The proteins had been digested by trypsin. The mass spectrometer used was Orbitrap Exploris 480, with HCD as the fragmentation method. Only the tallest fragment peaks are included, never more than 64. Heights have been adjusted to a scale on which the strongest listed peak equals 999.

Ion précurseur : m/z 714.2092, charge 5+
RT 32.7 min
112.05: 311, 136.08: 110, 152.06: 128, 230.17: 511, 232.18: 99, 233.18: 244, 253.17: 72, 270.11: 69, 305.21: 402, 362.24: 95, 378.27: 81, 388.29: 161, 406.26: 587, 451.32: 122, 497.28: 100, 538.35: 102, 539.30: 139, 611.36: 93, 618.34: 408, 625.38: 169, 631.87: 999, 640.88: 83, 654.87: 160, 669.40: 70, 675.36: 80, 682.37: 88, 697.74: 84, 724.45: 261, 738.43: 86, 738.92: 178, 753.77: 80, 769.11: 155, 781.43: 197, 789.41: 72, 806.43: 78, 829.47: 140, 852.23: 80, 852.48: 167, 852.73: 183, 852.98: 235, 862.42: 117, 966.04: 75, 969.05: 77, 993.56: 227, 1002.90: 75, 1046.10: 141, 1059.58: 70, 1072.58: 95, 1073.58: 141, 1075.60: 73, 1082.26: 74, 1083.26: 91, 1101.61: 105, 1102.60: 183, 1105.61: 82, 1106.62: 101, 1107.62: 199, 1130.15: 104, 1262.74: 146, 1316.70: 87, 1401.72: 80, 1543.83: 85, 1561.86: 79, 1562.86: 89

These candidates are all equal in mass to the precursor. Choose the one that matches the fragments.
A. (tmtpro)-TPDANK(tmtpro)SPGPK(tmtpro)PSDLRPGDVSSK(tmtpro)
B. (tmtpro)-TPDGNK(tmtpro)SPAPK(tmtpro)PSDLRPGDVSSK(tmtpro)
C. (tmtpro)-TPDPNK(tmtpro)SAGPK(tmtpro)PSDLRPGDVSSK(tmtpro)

Option B, (tmtpro)-TPDGNK(tmtpro)SPAPK(tmtpro)PSDLRPGDVSSK(tmtpro). A count of matched b and y ions gives 17 for A, 23 for B and 17 for C.

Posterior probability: 0.99
Assigned peaks:
451.32,y1
538.35,y2
625.38,y3
724.45,y4
993.56,y7
497.28,y7^2+
1262.74,y9
631.87,y9^2+
1561.86,y12
781.43,y12^2+
1046.10,y14^2+
697.74,y14^3+
1130.15,y16^2+
753.77,y16^3+
406.26,b1
618.34,b3
675.36,b4
789.41,b5
611.36,b6^2+
654.87,b7^2+
738.92,b9^2+
669.40,b11^3+
769.11,b14^3+
1543.83,y12-H2O
378.27,a1
270.11,int. PDG
829.47,int. PK(tmtpro)PSD
305.21,tag ion
1562.86,y12 isotope